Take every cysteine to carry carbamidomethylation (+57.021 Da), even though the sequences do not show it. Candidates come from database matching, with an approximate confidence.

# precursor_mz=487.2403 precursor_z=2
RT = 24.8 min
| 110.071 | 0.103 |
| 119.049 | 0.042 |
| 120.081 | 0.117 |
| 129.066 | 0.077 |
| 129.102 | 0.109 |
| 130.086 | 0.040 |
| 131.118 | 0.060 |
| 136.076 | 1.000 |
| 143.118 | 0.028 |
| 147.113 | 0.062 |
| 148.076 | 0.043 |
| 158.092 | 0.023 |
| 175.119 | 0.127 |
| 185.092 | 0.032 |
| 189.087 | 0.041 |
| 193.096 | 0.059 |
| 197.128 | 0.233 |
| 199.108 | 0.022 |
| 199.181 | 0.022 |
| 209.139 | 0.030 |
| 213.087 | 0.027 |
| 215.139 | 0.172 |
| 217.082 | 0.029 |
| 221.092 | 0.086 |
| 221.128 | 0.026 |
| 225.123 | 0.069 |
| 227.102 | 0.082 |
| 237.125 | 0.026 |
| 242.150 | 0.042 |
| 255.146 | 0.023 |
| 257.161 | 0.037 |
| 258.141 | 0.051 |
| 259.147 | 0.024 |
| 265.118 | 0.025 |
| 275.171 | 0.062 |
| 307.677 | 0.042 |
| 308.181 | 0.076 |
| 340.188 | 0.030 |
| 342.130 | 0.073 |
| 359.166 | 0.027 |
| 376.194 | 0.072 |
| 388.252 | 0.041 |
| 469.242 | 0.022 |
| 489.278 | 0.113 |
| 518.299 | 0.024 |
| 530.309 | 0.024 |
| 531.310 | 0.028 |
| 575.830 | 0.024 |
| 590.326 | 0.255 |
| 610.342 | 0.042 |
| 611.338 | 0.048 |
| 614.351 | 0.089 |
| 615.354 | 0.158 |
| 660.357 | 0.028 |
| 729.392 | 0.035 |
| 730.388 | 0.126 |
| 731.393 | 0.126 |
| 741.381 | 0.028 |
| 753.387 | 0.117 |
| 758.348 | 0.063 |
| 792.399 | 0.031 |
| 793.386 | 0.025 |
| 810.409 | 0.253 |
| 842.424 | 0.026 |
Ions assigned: 136.076 immonium Y | 590.326 y5 | 810.409 y7 | 197.128 int(TI-H2O) | 215.139 int(TI) | 175.119 y1 | 753.387 y6 | 489.278 y4 | 221.092 b2 | 376.194 y3 | 193.096 a2 | 792.399 y7-H2O | 359.166 y3-NH3 | 237.125 int(YT-CO) | 793.386 y7-NH3 | 265.118 int(YT) | 158.092 y1-NH3
ID: YGYTINSR
How sure: 0.99
PTMs: none | Molecular formula: C43H64N12O14 | Calculated monoisotopic mass: 972.4665 Da | Precursor error: -0.5 ppm | Explained intensity: 52% | Bond coverage: 6 of 7 | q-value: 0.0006 | Protein: Multiple inositol polyphosphate phosphatase 1 (MINPP1, Q9UNW1) | Protein's organism: Homo sapiens | Neutral mass: 972.466 Da | Specificity: one end was not made by the enzyme | Residues the ladder does not order: N6-S7

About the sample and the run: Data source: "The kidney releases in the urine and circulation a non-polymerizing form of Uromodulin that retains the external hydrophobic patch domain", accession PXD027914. Organism(s): Homo sapiens. Sample conditions: material: urine; method: Orbitrap Exploris 480, FAIMS 3 compensation voltages, 180 min gradient. Digested with trypsin. Ion dissociation was performed by HCD.